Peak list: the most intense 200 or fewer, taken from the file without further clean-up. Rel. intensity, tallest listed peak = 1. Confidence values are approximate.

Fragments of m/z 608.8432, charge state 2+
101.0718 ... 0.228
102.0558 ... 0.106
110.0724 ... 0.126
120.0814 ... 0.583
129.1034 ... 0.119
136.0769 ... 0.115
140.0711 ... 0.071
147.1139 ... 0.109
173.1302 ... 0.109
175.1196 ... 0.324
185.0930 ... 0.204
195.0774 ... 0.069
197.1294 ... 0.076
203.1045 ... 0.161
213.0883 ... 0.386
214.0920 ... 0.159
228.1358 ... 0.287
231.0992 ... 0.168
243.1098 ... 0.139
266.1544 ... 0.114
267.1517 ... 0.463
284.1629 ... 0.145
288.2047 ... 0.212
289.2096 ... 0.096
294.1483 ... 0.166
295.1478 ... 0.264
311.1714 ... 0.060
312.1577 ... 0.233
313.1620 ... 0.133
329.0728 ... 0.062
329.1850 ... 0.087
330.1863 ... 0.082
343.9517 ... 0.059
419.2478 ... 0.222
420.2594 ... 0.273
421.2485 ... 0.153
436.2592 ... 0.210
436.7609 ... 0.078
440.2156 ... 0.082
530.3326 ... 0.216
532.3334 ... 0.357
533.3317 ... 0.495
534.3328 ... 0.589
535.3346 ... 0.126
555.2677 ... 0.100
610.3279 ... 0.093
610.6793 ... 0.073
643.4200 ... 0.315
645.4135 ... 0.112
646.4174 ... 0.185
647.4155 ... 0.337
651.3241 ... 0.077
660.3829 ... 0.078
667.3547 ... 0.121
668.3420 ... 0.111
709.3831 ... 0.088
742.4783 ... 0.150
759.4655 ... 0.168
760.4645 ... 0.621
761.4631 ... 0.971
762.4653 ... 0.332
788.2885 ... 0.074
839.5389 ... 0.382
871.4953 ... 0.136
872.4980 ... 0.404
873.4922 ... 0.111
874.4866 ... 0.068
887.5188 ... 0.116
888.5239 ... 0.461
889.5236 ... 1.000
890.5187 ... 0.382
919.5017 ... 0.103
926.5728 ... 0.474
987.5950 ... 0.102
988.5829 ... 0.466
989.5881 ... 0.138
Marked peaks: 175.1196: y1; 288.2047: y2; 419.2478: y3; 532.3334: y4; 645.4135: y5; 759.4655: y6; 887.5188: y7; 231.0992: b2; 213.0883: b2-H2O; 312.1577: b3-H2O; 440.2156: b4-H2O; 667.3547: b6-H2O; 668.3420: b6-NH3; 102.0558: a1; 203.1045: a2; 101.0718: Imm-Q; 289.2096: y2+i
Call: ETVQNILMLR 0.99
Mods: none
Molecular formula: C52H93N15O16S
Calculated mass: 1215.6645 Da
Error: +6.0 ppm
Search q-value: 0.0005
Protein match: Glucose-6-phosphate 1-dehydrogenase (zwf, A0A4P6HU13)
Observed mass: 1215.672 Da
Residues the ladder does not order: E1-T2

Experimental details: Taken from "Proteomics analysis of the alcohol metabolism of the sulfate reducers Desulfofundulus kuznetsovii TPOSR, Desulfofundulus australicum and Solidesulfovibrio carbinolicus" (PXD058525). Conditions of this sample: material: cells; genotype: wild type; treatment: electron donor: methanol; dose: 20 mM; medium: sulfate basal medium with cobalt and vitamin B12; time: mid-exponential phase. Digestion: trypsin. Instrument: Orbitrap Exploris 480, HCD.